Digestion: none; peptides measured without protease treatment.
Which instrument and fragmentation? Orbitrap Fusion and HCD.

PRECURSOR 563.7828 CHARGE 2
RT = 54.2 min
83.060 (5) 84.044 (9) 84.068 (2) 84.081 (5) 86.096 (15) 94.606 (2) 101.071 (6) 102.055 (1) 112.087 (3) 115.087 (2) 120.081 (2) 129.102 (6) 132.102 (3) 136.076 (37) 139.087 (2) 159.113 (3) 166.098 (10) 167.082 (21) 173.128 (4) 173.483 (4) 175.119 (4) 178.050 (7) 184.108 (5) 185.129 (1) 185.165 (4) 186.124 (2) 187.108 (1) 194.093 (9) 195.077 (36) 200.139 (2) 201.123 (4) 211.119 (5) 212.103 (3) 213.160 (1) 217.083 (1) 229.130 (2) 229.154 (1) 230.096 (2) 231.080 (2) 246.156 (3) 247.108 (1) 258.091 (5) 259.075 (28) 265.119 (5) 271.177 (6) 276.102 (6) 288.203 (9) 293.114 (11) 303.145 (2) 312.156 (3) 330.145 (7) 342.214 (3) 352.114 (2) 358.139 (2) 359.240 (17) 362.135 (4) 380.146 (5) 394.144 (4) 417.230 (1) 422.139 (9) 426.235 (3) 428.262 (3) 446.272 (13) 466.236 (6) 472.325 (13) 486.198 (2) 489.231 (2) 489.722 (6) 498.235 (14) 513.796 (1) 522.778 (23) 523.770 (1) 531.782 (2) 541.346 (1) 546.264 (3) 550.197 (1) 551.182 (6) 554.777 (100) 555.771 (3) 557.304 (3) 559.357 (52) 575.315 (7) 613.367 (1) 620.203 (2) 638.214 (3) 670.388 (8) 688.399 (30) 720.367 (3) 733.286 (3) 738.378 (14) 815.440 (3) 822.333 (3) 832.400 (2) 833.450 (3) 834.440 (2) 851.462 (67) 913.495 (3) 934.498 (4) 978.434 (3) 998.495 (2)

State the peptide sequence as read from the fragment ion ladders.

The precursor, m/z 563.7828 with charge state 2+, has neutral mass 1125.551 Da.

The y series is read from the C-terminus and starts from water plus a proton (19.018):
y1 132.102: +113.084 = L/I
y2 288.203: +156.101 = R
y3 359.240: +71.037 = A
y4 472.325: +113.085 = L/I
y5 559.357: +87.032 = S
y6 688.399: +129.042 = E
y7 851.462: +163.063 = Y
y8 998.495: +147.033 = M(+15.99)
From the last y ion up to MH+: 128.06 = Q

Matched peptide: QM[+15.9949]YESLARL. Calculated mass: 1125.549 Da. The masses do not tell L from I, so that choice is not read from the ladders.

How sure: 0.99
Peak labels:
132.102: y1
288.203: y2
359.240: y3
472.325: y4
559.357: y5
688.399: y6
851.462: y7
426.235: y7^2+
998.495: y8
276.102: b2
498.235: b8^2+
271.177: y2-NH3
342.214: y3-NH3
541.346: y5-H2O
670.388: y6-H2O
833.450: y7-H2O
834.440: y7-NH3
417.230: y7-H2O^2+
934.498: y8-CH4SO
212.103: b2-CH4SO
258.091: b2-H2O
259.075: b2-NH3
422.139: b3-NH3
550.197: b4-H2O
551.182: b4-NH3
638.214: b5-NH3
822.333: b7-NH3
978.434: b8-NH3
489.231: b8-H2O^2+
489.722: b8-NH3^2+
101.071: a1
531.782: precursor-CH4SO^2+
554.777: precursor-H2O^2+
173.128: internal-SL-CO
185.129: internal-LA
201.123: internal-SL
217.083: internal-ES
265.119: internal-YE-CO
293.114: internal-YE
362.135: internal-YES-H2O
380.146: internal-YES
428.262: internal-SLAR
84.044: immonium E-H2O
86.096: immonium L/I
102.055: immonium E
112.087: immonium R-NH3
136.076: immonium Y